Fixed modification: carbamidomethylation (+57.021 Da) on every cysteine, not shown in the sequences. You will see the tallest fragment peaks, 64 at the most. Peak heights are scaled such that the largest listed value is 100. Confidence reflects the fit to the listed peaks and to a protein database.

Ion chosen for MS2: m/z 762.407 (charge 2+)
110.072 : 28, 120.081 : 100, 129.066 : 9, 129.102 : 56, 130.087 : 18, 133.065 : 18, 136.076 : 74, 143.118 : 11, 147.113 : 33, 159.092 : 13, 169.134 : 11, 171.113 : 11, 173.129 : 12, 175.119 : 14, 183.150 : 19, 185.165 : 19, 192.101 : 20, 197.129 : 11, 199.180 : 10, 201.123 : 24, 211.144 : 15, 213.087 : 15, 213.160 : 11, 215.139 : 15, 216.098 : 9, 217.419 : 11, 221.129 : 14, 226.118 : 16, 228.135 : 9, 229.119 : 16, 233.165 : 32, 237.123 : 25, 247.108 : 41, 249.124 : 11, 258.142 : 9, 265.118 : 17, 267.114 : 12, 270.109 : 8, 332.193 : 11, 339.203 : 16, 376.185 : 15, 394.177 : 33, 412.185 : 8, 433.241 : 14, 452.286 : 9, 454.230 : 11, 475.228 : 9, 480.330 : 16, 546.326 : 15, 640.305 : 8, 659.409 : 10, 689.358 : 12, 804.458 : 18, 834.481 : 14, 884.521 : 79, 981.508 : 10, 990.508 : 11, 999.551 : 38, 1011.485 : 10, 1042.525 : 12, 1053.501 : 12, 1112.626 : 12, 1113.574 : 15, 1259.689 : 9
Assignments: 147.113 (y_1 +K), 433.241 (y_4 +QSA), 546.326 (y_5 +I), 659.409 (y_6 +I), 884.521 (y_8 +PQ), 999.551 (y_9 +D), 1112.626 (y_10 +I), 1259.689 (y_11 +F), 265.118 (b_2 +YT), 412.185 (b_3 +F), 640.305 (b_5 +ID), 129.102 (y_1-H2O), 130.087 (y_1-NH3), 201.123 (y_2-NH3), 247.108 (b_2-H2O), 394.177 (b_3-H2O), 237.123 (a_2), 213.087 (internal-DP), 216.098 (internal-QS), 221.129 (internal-TF-CO), 226.118 (internal-PQ), 229.119 (internal-ID), 249.124 (internal-TF), 339.203 (internal-PQI), 376.185 (internal-FID), 452.286 (internal-PQII), 454.230 (internal-IDPQ), 120.081 (immonium F), 136.076 (immonium Y)
Potential peptides:
- YTFIDPQIIQSAK (firm)
Elemental formula: C71H110N16O21
Theoretical neutral mass: 1522.8031 Da
Bonds covered: 8 of 12
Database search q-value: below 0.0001
Neutral mass: 1522.799 Da
Order taken from the database: Y1-T2, P6-Q7, Q10-A12

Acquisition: Organism of origin: Danio rerio. Experimental condition: material: whole brain homogenate. Digest: trypsin. The mass spectrometer was Q Exactive.